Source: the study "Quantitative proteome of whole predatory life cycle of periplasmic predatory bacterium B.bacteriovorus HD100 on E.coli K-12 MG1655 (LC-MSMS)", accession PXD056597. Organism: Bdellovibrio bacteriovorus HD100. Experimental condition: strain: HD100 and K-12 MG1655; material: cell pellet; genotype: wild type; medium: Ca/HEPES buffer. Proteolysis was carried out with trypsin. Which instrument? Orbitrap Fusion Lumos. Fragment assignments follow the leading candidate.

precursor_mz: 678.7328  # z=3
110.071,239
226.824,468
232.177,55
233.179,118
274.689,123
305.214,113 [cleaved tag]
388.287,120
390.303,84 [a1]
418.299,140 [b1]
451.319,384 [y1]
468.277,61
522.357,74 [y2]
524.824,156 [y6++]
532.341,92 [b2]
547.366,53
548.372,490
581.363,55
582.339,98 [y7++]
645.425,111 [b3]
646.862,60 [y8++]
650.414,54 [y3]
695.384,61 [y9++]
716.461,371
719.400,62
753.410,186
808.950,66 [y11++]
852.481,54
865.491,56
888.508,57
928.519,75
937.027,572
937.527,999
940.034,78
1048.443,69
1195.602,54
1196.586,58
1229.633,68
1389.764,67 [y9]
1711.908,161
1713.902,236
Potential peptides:
1. [+304.2071]-INLPEDREIQAK[+304.2071], probability 0.99
Modifications: a TMTpro tag on the N-terminus and a TMTpro tag on K12; Mass error: -0.0 ppm; Bonds covered: 9 of 11; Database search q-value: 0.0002; Measured neutral mass: 2033.177 Da; Residues the ladder does not order: R7-I9